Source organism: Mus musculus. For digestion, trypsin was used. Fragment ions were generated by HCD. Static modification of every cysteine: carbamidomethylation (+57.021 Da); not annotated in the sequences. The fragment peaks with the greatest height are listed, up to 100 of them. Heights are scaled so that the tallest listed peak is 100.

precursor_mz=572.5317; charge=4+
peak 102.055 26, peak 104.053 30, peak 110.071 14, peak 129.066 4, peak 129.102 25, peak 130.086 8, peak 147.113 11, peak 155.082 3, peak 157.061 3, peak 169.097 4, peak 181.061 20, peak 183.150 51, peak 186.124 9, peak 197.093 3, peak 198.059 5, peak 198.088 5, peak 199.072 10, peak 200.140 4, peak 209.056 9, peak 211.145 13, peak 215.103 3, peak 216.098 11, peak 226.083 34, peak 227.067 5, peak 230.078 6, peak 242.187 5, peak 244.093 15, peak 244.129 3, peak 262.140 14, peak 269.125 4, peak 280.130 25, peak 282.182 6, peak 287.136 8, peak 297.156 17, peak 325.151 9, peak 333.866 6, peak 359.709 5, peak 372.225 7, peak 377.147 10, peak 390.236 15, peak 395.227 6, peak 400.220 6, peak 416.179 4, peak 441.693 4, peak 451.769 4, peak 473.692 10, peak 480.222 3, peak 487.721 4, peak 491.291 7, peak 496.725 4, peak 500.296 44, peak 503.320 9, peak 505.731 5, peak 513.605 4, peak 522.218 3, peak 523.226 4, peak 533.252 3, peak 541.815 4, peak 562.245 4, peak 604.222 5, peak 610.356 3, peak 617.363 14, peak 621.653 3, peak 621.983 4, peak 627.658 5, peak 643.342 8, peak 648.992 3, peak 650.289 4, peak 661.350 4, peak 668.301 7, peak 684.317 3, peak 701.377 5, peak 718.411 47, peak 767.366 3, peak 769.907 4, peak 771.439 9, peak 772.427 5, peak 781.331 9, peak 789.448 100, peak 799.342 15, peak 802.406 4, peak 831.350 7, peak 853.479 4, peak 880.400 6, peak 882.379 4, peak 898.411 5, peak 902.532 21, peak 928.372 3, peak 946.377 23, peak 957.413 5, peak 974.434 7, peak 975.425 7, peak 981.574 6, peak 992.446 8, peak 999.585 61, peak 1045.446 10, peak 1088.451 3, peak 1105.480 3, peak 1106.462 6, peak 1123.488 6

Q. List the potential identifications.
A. ENVDNLHTSMM(+15.99)PLATNLKDK
Match confidence: fairly high, 85%
Alternatives: ENVDNLHTSM(+15.99)MPLATNLKDK - very low, 15%
Positional isomers that this scan does not fully resolve.

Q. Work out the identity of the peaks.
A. {"102.055": "a1+", "104.053": "imm. M", "110.071": "imm. H", "129.102": "y1-H2O+", "130.086": "y1-NH3+", "147.113": "y1+", "183.150": "int. PL-CO", "211.145": "int. PL", "215.103": "int. VD", "216.098": "a2+", "226.083": "b2-H2O+", "227.067": "b2-NH3+", "230.078": "int. DN", "242.187": "int. LK", "244.093": "b2+", "244.129": "y2-H2O+", "262.140": "y2+", "269.125": "int. ATN-H2O", "282.182": "int. PLA", "287.136": "int. ATN", "325.151": "b3-H2O+", "333.866": "y9+++", "359.709": "y6++", "372.225": "y3-H2O+", "390.236": "y3+", "395.227": "y7++", "400.220": "int. LATN", "451.769": "y8++", "480.222": "int. DNLH", "491.291": "y9-H2O++", "496.725": "b9-H2O++", "500.296": "y9++", "503.320": "y4+", "505.731": "b9++", "562.245": "b10-H2O++", "610.356": "int. PLATNL", "617.363": "y5+", "648.992": "y17+++", "718.411": "y6+", "771.439": "y7-H2O+", "772.427": "y7-NH3+", "789.448": "y7+", "902.532": "y8+", "981.574": "y9-H2O+", "992.446": "b9-H2O+", "999.585": "y9+", "1123.488": "b10-H2O+"}